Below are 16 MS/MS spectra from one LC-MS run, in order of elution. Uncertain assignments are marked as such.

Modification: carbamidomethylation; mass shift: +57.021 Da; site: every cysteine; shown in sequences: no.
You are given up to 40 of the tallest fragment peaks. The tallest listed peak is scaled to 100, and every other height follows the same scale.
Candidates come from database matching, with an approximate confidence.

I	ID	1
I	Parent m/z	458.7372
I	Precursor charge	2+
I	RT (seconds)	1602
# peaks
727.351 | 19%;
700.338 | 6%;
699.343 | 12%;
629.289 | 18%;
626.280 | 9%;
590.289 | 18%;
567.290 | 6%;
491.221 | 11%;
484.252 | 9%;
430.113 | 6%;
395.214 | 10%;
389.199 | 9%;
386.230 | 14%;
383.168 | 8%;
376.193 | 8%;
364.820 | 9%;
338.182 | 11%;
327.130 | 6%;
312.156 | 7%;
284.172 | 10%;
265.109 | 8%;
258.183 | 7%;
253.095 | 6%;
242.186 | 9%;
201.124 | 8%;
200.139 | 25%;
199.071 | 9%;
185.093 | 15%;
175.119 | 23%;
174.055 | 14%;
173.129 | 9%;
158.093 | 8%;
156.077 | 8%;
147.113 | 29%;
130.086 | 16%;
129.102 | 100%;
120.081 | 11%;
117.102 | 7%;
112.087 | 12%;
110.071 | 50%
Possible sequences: unidentified

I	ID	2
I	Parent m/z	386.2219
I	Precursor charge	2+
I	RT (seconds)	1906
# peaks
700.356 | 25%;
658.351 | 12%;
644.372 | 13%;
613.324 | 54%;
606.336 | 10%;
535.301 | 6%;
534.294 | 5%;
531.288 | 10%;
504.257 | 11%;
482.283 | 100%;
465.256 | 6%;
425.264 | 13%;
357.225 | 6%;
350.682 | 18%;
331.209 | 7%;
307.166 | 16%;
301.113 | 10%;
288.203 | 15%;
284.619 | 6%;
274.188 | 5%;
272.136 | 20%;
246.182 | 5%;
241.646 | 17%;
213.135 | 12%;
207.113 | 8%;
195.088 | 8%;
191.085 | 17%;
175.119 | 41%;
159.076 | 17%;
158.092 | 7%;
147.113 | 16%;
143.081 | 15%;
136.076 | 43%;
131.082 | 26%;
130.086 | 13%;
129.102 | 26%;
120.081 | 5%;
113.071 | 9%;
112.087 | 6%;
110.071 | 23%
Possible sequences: {"ISLSHSK": "very low, 35%"}
Assignments:
y1-H2O	129.102
immonium H	110.071
y1	147.113
y1-NH3	130.086
y6	658.351

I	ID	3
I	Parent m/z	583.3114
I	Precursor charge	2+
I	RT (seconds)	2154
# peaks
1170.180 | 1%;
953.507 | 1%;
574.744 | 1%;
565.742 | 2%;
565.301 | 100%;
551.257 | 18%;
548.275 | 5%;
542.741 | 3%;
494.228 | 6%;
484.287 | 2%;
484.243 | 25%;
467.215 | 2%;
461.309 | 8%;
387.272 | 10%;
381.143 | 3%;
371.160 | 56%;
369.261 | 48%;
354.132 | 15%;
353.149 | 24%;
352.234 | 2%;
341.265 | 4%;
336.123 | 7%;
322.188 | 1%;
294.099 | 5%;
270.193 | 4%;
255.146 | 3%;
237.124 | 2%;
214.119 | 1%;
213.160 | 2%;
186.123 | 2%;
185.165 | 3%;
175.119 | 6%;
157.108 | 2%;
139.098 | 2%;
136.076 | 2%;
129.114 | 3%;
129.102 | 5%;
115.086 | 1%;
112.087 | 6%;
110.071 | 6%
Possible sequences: not identified

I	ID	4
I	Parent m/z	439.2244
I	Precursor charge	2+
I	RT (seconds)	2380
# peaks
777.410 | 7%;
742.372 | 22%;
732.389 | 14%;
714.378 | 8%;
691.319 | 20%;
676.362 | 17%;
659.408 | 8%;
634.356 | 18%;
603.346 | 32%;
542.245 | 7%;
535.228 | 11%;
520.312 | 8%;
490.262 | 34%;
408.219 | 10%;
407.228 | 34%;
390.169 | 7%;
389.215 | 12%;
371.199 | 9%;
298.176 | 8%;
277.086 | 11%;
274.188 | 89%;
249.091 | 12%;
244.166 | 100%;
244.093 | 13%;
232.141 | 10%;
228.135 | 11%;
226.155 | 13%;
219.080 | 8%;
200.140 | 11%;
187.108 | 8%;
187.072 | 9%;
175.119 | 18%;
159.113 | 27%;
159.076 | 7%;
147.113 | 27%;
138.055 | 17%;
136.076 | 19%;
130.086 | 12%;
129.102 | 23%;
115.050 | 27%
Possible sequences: {"NENLM[Oxidation]IK": "moderate, 70%"}
Assignments:
y3	407.228
y1	147.113
y1-H2O	129.102
y5	634.356
b2	244.093
y1-NH3	130.086
y4	520.312
Likely co-fragmented peptide: M[Oxidation]EITDVR/2 at m/z 440.22, with y1 175.119, y2 274.188, b2 277.086, y3 389.215, b3 390.169, y4 490.262, y5 603.346, y6 732.389

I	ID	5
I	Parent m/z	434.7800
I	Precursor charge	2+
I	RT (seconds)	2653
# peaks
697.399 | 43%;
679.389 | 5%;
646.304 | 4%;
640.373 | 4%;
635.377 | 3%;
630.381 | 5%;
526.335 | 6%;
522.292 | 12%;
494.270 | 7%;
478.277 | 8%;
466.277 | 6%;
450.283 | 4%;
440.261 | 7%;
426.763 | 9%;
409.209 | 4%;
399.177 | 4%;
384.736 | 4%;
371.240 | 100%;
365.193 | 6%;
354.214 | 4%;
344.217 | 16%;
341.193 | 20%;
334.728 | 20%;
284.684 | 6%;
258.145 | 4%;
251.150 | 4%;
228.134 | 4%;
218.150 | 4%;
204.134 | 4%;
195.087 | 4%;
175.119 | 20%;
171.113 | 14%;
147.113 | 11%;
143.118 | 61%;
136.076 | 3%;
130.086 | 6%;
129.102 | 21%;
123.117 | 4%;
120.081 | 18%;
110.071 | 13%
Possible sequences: no confident match

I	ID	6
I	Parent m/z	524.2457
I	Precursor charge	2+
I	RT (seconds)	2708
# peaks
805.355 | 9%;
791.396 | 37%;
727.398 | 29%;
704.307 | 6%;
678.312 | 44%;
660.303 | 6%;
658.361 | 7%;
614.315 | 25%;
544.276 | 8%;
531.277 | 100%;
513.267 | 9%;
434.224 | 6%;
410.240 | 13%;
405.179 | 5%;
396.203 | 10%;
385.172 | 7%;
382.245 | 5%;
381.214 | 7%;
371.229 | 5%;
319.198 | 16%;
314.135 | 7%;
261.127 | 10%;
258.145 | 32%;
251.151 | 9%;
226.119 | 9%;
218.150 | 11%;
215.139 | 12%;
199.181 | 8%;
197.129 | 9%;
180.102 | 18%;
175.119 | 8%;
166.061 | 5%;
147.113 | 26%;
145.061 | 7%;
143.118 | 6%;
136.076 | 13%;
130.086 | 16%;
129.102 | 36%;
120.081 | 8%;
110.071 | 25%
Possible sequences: {"ELTCYYAK": "very high, 98%"}
Assignments:
y1-H2O	129.102
y1	147.113
y1-NH3	130.086
immonium Y	136.076
a2	215.139
y2	218.150
y6	805.355
y4	544.276
y3	381.214
y5	704.307
Likely co-fragmented peptide: SGIIM[Oxidation]PDTAK/2 at m/z 524.77, with b2 145.061, b3 258.145, y3 319.198, b4 371.229, y4 434.224, y5 531.277, y6 678.312, y7 791.396

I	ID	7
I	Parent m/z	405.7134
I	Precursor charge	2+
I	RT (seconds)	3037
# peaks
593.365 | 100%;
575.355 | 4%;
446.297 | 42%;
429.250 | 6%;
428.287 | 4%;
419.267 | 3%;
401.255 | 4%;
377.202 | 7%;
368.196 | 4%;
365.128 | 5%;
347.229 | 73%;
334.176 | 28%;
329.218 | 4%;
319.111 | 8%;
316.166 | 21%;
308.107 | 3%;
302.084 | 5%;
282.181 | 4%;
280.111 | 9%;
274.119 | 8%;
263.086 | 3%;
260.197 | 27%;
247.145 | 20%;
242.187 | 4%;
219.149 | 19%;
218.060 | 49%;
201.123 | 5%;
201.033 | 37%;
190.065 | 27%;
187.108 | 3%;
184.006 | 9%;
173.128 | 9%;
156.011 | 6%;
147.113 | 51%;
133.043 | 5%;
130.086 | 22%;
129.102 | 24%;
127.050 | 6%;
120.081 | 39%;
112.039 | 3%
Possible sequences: {"GCFVSLK": "very high, 99%"}
Assignments:
y5	593.365
y3	347.229
y1	147.113
b2	218.060
y4	446.297
immonium F	120.081
int FVS	334.176
y2	260.197
a2	190.065
y1-H2O	129.102
y1-NH3	130.086
int FVS-H2O	316.166
int FV	247.145
int FV-CO	219.149
int CF-CO	280.111
int SL-CO	173.128
y6^2	377.202
int SL	201.123
b3	365.128
immonium C(cam)	133.043
y3-H2O	329.218
y4-H2O	428.287
y6-H2O^2	368.196
y2-H2O	242.187
y5-H2O	575.355
int VS	187.108
int CF	308.107

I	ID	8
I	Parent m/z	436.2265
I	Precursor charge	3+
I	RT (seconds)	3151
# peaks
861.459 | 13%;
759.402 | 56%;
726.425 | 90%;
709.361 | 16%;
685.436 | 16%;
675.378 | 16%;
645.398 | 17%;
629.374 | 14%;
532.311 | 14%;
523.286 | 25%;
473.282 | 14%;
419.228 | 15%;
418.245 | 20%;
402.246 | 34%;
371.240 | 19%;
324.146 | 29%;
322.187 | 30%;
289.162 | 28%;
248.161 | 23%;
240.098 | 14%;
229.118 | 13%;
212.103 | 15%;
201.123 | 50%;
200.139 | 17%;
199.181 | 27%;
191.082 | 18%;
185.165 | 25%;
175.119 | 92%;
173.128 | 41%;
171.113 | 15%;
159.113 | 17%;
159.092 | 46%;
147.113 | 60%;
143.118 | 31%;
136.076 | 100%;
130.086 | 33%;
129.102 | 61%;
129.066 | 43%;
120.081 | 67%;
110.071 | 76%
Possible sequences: {"EQWHPNLLNR": "high, 90%"}
Assignments:
y1	175.119
y6	726.425
immonium H	110.071
immonium W	159.092
y3	402.246
y2	289.162
b2-H2O	240.098
y5	629.374

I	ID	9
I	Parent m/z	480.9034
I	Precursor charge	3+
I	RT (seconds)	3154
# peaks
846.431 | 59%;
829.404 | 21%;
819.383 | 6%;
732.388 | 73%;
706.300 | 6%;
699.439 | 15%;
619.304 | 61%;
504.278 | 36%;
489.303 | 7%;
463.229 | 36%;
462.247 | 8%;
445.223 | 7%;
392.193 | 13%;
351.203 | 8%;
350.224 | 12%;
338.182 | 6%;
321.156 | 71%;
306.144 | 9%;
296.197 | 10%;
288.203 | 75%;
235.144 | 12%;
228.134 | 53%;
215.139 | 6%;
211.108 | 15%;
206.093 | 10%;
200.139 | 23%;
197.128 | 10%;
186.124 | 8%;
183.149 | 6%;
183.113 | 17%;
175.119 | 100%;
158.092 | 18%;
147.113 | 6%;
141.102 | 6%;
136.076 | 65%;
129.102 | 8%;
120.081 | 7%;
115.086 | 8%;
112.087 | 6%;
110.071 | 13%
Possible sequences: {"EILEHLEDATDR": "low, 50%"}
Assignments:
y1	175.119
b7-H2O	846.431
y1-NH3	158.092
immonium H	110.071
a2	215.139
immonium R-NH3	112.087
y7	819.383
y6	706.300

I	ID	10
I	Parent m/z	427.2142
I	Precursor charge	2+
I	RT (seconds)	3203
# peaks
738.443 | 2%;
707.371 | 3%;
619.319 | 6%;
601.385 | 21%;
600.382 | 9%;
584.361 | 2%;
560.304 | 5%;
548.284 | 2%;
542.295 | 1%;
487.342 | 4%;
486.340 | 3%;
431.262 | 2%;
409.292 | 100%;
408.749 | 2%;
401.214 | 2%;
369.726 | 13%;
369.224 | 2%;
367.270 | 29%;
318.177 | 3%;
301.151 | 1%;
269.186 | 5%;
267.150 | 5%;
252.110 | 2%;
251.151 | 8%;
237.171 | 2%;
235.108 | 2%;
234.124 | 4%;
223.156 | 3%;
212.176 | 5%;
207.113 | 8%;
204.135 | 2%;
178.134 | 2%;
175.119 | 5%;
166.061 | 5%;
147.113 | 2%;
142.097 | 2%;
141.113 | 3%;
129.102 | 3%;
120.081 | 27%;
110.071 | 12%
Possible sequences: {"SFAFPER": "moderate, 65%"}
Assignments:
immonium F	120.081
a2	207.113
y5	619.319
y1	175.119
y4	548.284
y3	401.214
b2	235.108

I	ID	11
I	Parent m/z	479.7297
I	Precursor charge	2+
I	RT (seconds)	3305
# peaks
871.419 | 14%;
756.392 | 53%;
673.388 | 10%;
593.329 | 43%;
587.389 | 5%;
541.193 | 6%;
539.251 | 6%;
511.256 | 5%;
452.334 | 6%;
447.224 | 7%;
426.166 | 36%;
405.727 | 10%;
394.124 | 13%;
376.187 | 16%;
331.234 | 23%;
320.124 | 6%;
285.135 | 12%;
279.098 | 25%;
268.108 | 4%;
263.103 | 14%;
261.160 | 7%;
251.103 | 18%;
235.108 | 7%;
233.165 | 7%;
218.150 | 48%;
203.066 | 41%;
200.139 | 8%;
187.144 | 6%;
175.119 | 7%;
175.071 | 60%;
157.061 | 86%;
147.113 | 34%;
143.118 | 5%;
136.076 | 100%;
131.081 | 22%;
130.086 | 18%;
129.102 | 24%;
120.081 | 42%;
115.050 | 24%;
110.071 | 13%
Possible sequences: {"SDYDFLAK": "high, 95%"}
Assignments:
immonium Y	136.076
a2	175.071
y6	756.392
y2	218.150
y5	593.329
immonium F	120.081
b2	203.066
int YDF	426.166
y1	147.113
int DY	279.098
y1-H2O	129.102
y3	331.234
y1-NH3	130.086
int DY-CO	251.103
int DFL	376.187
y7	871.419
int DF	263.103
int DYD	394.124
y2-H2O	200.139
int DF-CO	235.108
int FL	261.160
int FL-CO	233.165
int DFLA	447.224
int YDFL	539.251
int DYDF	541.193

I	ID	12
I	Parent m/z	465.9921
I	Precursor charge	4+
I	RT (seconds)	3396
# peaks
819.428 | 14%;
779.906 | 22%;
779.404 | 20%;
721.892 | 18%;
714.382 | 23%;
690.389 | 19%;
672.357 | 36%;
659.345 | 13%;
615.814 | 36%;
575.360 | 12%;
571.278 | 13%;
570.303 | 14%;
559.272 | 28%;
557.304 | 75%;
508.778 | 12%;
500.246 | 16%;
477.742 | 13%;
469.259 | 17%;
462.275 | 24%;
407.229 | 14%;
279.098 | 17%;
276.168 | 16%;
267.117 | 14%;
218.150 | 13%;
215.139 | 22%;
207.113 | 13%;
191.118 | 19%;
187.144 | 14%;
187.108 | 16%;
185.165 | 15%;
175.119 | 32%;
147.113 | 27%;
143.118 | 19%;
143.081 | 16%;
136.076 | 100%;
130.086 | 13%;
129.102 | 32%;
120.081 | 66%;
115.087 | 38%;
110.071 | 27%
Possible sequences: {"DKLDFEPGRLDGIETR": "moderate, 70%"}
Assignments:
y10^2	557.304
immonium F	120.081
y1	175.119
y2	276.168
y9^2	508.778

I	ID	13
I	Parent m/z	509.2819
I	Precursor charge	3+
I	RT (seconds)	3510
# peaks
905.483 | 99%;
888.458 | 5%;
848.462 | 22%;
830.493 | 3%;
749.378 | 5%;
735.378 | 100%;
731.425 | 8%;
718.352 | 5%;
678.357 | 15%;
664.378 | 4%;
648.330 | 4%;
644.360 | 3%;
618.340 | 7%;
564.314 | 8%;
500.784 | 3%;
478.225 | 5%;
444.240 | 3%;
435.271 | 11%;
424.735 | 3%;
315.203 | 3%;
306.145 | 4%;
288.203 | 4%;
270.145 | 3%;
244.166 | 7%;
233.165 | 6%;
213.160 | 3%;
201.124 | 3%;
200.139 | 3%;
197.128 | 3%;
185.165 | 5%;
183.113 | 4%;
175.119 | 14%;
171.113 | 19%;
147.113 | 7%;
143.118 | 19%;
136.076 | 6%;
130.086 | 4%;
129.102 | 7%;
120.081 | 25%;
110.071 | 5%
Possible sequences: {"THLIQALTGISTDR": "high, 85%"}
Assignments:
y1	175.119
y4	478.225
y7	749.378
immonium H	110.071
y6	648.330
b6	664.378
y12^2	644.360

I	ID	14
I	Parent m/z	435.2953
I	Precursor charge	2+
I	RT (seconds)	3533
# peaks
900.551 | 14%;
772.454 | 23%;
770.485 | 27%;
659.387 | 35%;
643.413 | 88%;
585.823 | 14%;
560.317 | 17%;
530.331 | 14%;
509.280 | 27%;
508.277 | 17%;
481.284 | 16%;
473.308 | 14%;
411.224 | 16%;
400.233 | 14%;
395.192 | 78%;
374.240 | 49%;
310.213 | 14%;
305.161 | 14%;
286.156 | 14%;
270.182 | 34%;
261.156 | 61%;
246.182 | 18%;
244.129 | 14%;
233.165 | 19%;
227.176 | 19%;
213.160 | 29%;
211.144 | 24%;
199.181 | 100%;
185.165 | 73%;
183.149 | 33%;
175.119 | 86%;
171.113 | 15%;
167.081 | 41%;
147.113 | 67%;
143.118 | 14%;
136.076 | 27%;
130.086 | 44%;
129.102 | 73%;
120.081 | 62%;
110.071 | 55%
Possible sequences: {"LIGIVLNK": "high, 90%"}
Assignments:
a2	199.181
y6	643.413
y1-H2O	129.102
y1	147.113
y2	261.156
y3	374.240
y1-NH3	130.086
int GIV	270.182
b2	227.176
y4	473.308
y2-NH3	244.129

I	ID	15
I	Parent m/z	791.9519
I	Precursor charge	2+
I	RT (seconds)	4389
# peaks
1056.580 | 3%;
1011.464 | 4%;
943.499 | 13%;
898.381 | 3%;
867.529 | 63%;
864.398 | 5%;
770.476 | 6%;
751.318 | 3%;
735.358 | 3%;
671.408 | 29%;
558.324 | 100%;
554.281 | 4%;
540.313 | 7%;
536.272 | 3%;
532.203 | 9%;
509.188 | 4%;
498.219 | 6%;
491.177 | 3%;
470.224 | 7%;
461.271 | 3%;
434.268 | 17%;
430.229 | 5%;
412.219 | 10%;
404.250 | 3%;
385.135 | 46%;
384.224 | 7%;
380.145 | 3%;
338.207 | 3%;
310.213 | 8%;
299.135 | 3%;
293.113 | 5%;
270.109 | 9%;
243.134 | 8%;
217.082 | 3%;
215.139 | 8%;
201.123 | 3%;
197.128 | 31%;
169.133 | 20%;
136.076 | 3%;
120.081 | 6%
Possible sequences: {"QITLALPGFPIAEGR": "low, 50%"}
Assignments:
y9	943.499
immonium F	120.081
y10	1056.580
Likely co-fragmented peptide: ELLSEYEFPGDDIPVIPGSGLK/3 at m/z 792.41, with b2 243.134, y4 404.250, y5 461.271, y6 558.324, y7 671.408, b6 735.358, y8 770.476, b7 864.398, y9 867.529, b8 1011.464

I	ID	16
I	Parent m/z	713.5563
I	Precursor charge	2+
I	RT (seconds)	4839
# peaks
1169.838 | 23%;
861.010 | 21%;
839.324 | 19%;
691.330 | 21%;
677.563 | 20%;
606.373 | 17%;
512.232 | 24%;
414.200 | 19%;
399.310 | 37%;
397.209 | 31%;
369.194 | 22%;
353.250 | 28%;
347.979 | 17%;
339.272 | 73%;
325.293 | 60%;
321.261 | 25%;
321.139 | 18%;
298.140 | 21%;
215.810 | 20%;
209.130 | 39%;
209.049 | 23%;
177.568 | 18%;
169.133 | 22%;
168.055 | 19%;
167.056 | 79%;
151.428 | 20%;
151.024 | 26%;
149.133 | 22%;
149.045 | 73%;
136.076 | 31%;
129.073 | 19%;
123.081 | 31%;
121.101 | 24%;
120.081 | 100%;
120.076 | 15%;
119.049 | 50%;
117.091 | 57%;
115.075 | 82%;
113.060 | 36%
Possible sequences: no peptide assigned

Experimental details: The sample originates from Dehalobacter restrictus. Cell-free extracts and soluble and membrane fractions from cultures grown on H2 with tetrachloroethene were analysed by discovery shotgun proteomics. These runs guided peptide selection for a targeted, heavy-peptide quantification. Sonication lysis, ultracentrifugation into soluble and membrane fractions, RapiGest, reduction/alkylation, Trypsin/LysC digestion, C18 stage tip; nanoLC C18 150 min gradient on Orbitrap Exploris 480, DDA top10 HCD. Proteolysis was carried out with trypsin. Recorded with HCD fragmentation (instrument: Orbitrap Exploris 480).